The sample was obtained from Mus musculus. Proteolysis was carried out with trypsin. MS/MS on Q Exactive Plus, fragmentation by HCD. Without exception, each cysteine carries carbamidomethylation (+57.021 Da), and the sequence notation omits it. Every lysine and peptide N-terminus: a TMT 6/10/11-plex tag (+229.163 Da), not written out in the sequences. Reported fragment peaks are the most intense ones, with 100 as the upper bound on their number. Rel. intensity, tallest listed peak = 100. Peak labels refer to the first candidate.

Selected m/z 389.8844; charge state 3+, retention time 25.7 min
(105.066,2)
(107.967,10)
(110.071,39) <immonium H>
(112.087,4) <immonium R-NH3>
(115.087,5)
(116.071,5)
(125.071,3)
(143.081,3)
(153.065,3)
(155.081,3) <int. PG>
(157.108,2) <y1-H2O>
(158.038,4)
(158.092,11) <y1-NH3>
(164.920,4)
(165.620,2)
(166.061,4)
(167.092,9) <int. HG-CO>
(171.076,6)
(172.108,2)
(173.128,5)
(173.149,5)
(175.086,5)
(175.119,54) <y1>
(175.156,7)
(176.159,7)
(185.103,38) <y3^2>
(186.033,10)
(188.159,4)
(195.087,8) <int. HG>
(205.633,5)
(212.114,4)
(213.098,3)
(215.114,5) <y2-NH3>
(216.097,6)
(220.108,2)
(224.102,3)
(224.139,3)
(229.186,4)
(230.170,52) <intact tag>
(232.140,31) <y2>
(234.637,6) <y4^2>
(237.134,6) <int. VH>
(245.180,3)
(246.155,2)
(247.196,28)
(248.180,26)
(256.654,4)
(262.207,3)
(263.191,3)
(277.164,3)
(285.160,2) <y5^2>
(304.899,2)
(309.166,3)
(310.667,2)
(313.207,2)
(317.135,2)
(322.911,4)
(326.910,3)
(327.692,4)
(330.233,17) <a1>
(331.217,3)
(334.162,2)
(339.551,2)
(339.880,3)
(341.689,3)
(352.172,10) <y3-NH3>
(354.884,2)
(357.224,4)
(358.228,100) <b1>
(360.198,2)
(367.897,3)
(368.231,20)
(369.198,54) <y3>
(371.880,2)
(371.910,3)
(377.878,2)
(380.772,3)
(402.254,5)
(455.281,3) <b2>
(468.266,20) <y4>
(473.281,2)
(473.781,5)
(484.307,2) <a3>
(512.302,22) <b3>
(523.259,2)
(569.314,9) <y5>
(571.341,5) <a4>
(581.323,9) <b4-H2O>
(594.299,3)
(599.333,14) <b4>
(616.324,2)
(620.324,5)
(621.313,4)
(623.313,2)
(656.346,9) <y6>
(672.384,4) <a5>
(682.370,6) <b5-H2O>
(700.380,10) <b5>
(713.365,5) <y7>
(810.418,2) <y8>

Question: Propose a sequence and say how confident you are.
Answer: QPGSTVHGR (99%)